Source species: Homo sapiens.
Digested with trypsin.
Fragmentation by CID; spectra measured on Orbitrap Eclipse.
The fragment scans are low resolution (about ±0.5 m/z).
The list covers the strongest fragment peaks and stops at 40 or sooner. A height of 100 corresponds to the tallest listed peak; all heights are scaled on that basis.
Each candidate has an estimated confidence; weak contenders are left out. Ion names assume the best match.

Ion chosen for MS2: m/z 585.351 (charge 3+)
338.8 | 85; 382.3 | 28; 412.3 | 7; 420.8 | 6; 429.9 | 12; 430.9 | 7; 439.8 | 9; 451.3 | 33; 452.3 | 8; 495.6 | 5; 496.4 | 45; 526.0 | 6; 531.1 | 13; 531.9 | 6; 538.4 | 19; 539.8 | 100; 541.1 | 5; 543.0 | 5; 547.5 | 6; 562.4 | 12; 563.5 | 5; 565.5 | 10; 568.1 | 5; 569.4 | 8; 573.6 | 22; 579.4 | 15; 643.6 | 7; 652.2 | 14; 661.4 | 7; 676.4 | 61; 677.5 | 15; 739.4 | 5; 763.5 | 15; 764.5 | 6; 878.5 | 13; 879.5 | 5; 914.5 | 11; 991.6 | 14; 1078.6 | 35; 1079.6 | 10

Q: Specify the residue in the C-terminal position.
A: Lysine, written K.

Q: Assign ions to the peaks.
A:
m/z 451.3: y1 +K(tmtpro)
m/z 579.4: y2 +Q
m/z 676.4: y3 +P
m/z 338.8: y3^2
m/z 763.5: y4 +S
m/z 382.3: y4^2
m/z 878.5: b5
m/z 439.8: b5^2
m/z 991.6: b6 +L
m/z 496.4: b6^2
m/z 1078.6: b7 +S
m/z 539.8: b7^2
m/z 562.4: y2-NH3
m/z 429.9: y5-H2O^2
m/z 531.1: b7-H2O^2
m/z 643.6: b9-H2O^2
m/z 452.3: y1+i
m/z 563.5: y2-NH3+i
m/z 677.5: y3+i
m/z 764.5: y4+i
m/z 879.5: b5+i
m/z 1079.6: b7+i

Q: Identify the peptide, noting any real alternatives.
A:
  (tmtpro)-EMISLLSPQK(tmtpro) | almost certain